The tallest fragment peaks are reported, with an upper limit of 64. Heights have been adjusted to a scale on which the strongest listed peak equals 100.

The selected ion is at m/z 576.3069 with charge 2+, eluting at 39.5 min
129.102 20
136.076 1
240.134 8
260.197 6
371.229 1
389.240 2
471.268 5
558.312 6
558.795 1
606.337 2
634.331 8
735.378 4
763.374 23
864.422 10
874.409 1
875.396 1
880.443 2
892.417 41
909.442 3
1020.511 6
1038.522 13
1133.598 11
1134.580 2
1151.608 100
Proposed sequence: RQSVYEEKL
Conf.: confident, 99%
Competing matches: none in contention
Modified residues: none
Molecular formula: C50H82N14O17
Precursor mass error: +0.9 ppm
Matched intensity: 77%
Cleavages seen: 5 of 8
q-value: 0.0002
From protein: Eukaryotic translation initiation factor 3 subunit A (EIF3A, Q14152)
Residues: 768-776
Neutral mass: 1150.599 Da
Fragment matches: 136.076 = immonium Y | 260.197 = y2+ | 371.229 = y3-H2O+ | 389.240 = y3+ | 471.268 = b4+ | 606.337 = a5+ | 634.331 = b5+ | 735.378 = a6+ | 763.374 = b6+ | 864.422 = a7+ | 874.409 = b7-H2O+ | 875.396 = b7-NH3+ | 892.417 = b7+ | 1020.511 = b8+ | 1151.608 = prec+

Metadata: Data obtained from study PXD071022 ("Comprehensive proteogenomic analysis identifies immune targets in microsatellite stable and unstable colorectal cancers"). Sample organism: Homo sapiens. Sample conditions: material: primary tumor tissue (colon); clinical group: gastrointestinal stromal tumor; extract: HLA class I peptides (W6/32 immunoprecipitation). Enzyme field: none; sample not digested. The experiment used Orbitrap Ascend as its mass spectrometer.